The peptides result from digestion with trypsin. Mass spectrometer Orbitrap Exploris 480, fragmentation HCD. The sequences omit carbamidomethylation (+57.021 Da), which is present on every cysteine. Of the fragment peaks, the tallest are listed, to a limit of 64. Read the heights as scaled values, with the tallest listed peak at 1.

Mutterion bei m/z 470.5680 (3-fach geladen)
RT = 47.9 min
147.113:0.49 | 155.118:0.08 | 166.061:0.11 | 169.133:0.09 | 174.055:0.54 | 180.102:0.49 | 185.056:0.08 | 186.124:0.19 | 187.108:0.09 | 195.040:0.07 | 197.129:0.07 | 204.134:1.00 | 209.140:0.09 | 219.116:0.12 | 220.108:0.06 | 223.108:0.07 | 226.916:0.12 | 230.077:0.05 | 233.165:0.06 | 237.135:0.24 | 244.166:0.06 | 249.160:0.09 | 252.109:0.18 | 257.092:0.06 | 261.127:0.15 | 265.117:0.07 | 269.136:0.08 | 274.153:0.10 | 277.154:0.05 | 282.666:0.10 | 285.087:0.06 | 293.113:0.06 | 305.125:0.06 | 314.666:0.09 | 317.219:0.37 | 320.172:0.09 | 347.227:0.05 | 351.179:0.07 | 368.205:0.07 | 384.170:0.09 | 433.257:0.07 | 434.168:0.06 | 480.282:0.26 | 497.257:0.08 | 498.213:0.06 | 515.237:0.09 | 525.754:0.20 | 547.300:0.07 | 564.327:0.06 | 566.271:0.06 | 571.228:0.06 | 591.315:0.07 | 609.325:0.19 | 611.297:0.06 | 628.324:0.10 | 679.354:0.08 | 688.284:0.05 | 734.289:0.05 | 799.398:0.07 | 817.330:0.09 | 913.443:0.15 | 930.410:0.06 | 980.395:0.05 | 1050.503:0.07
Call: LM(ox)VHNW(kyn)EYLGK (strong, 90%)
Mods: oxidation on M2 and oxidation to kynurenine on W6
Molecular formula: C64H96N16O18S
Error: +0.9 ppm
Backbone bonds with an ion: 9 of 10
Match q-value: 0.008
Neutral mass: 1408.682 Da
Order not fixed by the main ion series: L1-M2
Identified fragments:
147.113: y(1)
186.124: y(2)-H2O
187.108: y(2)-NH3
197.129: b(2)-CH4SO
204.134: y(2)
209.140: int(VH-CO)
237.135: int(VH)
249.160: int(YL-CO)
252.109: int(HN)
261.127: b(2)
265.117: int(EY-CO)
277.154: int(YL)
293.113: int(EY)
305.125: int(NW(kyn))
317.219: y(3)
351.179: int(VHN)
384.170: int(M(ox)VH)
433.257: b(4)-CH4SO
434.168: int(NW(kyn)E)
480.282: y(4)
497.257: b(4)
498.213: int(M(ox)VHN)
525.754: y(8)(2+)
547.300: b(5)-CH4SO
571.228: int(HNW(kyn)E)
591.315: y(5)-H2O
609.325: y(5)
611.297: b(5)
799.398: y(6)
913.443: y(7)
930.410: b(7)
1050.503: y(8)